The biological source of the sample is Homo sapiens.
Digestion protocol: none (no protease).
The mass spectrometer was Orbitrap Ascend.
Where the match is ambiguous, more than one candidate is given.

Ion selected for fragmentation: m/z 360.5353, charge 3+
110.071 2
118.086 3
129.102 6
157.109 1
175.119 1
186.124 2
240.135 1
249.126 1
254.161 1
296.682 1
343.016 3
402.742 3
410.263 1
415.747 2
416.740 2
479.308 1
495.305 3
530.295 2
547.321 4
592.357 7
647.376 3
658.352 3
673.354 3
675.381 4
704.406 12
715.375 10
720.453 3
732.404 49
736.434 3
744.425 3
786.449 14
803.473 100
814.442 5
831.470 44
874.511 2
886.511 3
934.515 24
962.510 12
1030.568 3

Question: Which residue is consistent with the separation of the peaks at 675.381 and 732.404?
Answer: Measured gap 57.023 versus residue mass 57.021: a match to glycine (G).

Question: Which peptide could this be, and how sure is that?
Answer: RPRHQGVMV
Confidence in the match: high

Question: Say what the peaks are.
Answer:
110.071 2 imm(H)
118.086 3 y1+
129.102 6 unassigned
157.109 1 unassigned
175.119 1 unassigned
186.124 2 unassigned
240.135 1 unassigned
249.126 1 y2+
254.161 1 b2+
296.682 1 unassigned
343.016 3 unassigned
402.742 3 unassigned
410.263 1 b3+
415.747 2 unassigned
416.740 2 unassigned
479.308 1 unassigned
495.305 3 unassigned
530.295 2 b4-NH3+
547.321 4 b4+
592.357 7 unassigned
647.376 3 unassigned
658.352 3 b5-NH3+
673.354 3 unassigned
675.381 4 b5+
704.406 12 a6+
715.375 10 b6-NH3+
720.453 3 unassigned
732.404 49 b6+
736.434 3 unassigned
744.425 3 unassigned
786.449 14 unassigned
803.473 100 a7+
814.442 5 b7-NH3+
831.470 44 b7+
874.511 2 unassigned
886.511 3 unassigned
934.515 24 a8+
962.510 12 b8+
1030.568 3 unassigned

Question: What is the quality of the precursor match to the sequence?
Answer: Referenced to the computed m/z of 360.5345, the error is +2.1 ppm.

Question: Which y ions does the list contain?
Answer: y1 and y2.